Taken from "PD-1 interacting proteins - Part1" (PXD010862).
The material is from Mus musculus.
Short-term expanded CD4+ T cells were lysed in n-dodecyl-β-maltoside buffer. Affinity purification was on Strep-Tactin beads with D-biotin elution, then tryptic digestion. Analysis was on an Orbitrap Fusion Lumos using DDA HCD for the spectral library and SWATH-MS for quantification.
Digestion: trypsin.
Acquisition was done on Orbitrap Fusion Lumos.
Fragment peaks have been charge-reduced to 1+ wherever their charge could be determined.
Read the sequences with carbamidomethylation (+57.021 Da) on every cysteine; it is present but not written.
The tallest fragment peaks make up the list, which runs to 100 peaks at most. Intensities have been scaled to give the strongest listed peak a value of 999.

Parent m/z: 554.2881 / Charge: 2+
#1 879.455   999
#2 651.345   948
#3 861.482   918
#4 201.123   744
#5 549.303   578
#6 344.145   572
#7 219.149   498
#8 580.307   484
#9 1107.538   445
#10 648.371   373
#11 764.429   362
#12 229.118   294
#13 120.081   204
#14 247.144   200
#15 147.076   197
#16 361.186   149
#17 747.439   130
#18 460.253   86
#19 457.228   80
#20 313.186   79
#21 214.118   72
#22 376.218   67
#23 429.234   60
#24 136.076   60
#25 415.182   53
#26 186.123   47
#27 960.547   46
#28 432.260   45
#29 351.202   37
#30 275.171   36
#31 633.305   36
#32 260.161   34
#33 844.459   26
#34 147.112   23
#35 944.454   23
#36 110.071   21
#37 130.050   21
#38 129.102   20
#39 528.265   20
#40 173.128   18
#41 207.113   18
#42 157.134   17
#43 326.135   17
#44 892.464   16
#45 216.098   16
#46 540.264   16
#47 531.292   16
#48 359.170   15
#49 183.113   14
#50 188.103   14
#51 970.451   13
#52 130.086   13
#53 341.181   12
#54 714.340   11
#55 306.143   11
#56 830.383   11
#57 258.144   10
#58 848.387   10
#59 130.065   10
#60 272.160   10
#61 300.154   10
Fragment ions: y1 +K = 147.11, y2 +Q = 275.17, y3 +T = 376.22, y5 +GF = 580.31, y6 +A = 651.35, y7 +I = 764.43, y8 +D = 879.46, b2 +DL = 229.12, b3 +D = 344.15, b4 +I = 457.23, b5 +A = 528.27, y1-H2O = 129.10, y1-NH3 = 130.09, y2-NH3 = 258.14, b3-H2O = 326.14, b7-H2O = 714.34, a2 = 201.12, a4 = 429.23, int. DIA = 300.15, int. GFT = 306.14, F immonium = 120.08
Interpretation: DLDIAGFTQK
Conf.: 99%
PTMs: none; Formula: C49H78N12O17; Bonds covered: 7 of 9; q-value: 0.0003; From protein: Unconventional myosin-XVIIIa (Myo18a, Q9JMH9); Location: 1502-1511